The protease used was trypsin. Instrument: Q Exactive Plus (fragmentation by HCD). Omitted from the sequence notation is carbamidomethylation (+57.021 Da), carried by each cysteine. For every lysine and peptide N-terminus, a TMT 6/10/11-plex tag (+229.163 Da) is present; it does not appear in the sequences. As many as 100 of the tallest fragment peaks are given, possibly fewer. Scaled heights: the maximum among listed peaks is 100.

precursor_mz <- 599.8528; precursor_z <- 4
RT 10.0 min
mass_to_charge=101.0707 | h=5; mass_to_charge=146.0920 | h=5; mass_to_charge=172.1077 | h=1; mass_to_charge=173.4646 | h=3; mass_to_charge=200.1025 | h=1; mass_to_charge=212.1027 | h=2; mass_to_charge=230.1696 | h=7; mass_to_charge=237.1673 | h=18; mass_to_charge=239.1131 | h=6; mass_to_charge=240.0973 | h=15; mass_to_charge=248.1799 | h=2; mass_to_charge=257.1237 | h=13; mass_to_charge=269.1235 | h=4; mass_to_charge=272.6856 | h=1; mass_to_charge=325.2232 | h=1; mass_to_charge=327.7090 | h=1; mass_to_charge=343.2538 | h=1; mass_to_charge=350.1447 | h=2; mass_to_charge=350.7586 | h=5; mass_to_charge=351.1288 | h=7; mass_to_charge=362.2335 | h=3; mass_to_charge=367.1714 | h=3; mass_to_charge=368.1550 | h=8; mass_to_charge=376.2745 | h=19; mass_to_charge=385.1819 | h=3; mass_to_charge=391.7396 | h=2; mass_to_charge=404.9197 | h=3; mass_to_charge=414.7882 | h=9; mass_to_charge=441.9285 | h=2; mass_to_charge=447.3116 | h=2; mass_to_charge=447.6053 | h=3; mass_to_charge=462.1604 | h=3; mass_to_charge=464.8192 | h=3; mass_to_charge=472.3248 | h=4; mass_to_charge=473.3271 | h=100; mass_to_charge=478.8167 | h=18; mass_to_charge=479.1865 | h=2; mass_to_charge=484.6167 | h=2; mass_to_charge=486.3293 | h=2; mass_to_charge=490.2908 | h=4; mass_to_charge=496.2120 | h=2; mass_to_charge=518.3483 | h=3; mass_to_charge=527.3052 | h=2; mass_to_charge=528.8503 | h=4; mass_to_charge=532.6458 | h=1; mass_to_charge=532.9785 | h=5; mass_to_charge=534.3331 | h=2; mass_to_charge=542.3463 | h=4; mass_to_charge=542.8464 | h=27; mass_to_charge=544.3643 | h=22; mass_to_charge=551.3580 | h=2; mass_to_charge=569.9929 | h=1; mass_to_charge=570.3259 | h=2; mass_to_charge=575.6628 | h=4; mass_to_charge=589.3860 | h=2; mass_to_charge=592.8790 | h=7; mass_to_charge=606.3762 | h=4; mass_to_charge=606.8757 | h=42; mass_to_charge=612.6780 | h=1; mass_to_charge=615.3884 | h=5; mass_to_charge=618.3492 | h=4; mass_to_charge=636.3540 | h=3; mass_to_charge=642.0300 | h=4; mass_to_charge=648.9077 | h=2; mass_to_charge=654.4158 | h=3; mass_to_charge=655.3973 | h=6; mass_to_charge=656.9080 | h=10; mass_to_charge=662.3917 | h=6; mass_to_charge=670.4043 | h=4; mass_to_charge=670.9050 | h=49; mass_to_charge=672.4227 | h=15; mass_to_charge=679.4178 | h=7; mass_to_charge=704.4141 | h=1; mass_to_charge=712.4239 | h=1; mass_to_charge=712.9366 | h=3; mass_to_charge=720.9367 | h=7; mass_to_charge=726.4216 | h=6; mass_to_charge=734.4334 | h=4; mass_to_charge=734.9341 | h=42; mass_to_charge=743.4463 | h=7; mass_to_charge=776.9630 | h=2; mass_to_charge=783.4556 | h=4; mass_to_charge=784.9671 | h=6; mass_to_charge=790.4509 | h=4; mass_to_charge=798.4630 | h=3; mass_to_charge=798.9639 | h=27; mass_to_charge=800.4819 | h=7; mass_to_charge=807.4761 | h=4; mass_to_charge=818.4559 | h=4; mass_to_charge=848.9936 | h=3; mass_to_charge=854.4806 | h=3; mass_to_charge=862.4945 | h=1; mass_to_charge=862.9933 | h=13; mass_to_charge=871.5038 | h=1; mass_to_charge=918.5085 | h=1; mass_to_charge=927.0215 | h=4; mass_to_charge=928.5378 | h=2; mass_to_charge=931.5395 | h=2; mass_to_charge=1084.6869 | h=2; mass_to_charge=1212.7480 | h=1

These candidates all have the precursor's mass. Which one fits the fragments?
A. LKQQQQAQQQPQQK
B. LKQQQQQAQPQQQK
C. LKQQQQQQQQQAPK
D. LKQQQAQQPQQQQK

The answer is C.

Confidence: 0.99
Identified fragments: 376.27 is y1, 473.33 is y2, 237.17 is y2^2, 544.36 is y3, 272.69 is y3^2, 672.42 is y4, 800.48 is y5, 928.54 is y6, 343.25 is b1, 350.76 is b2^2, 414.79 is b3^2, 478.82 is b4^2, 1084.69 is b5, 542.85 is b5^2, 1212.75 is b6, 606.88 is b6^2, 670.91 is b7^2, 734.93 is b8^2, 798.96 is b9^2, 862.99 is b10^2, 927.02 is b11^2, 654.42 is y4-H2O, 655.40 is y4-NH3, 783.46 is y5-NH3, 534.33 is b5-NH3^2, 662.39 is b7-NH3^2, 726.42 is b8-NH3^2, 790.45 is b9-NH3^2, 854.48 is b10-NH3^2, 918.51 is b11-NH3^2, 172.11 is QA-CO internal, 200.10 is QA internal, 257.12 is QQ internal, 385.18 is QQQ internal, 101.07 is immonium Q, 230.17 is intact tag